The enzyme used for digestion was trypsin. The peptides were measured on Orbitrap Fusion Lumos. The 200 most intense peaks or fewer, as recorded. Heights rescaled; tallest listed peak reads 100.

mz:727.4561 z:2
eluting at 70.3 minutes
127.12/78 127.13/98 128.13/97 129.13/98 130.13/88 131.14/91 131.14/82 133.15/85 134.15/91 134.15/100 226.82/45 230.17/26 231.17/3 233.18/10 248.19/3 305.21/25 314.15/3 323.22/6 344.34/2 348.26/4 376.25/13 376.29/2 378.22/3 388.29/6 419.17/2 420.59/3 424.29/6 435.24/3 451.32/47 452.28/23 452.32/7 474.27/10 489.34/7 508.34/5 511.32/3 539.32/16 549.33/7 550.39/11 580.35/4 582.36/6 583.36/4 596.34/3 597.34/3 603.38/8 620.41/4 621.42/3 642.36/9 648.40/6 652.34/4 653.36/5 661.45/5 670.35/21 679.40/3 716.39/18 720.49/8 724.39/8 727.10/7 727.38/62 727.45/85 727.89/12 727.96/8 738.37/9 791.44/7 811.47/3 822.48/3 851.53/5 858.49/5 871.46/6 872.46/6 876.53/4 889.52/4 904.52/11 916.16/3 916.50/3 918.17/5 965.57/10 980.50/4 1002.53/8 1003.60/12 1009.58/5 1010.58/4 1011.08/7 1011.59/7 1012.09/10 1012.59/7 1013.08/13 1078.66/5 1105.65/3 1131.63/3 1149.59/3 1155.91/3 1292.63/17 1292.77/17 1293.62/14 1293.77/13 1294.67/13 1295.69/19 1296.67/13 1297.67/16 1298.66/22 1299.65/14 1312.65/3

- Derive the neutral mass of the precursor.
  The expression (m/z − 1.00728) × 2 evaluates to 1452.898 Da.

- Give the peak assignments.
  127.12 -> reporter; 127.13 -> reporter; 128.13 -> reporter; 129.13 -> reporter; 130.13 -> reporter; 131.14 -> reporter; 131.14 -> reporter; 133.15 -> reporter; 134.15 -> reporter; 134.15 -> reporter; 305.21 -> intact tag; 348.26 -> a1; 376.25 -> b1; 451.32 -> y1; 452.32 -> y1 isotope; 489.34 -> b2; 550.39 -> y2; 603.38 -> b3; 720.49 -> y4; 727.45 -> precursor++; 727.96 -> precursor++ isotope; 791.44 -> b5; 851.53 -> y5; 876.53 -> a6; 904.52 -> b6; 965.57 -> y6; 1078.66 -> y7

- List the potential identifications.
  (+304.21)-AINMGLVK(+304.21), 0.99
Probably co-isolated: (+304.21)-FGSGAFMK(+304.21) (2+), giving 582.36 -> y2; 596.34 -> b3; 653.36 -> b4; 724.39 -> b5; 871.46 -> b6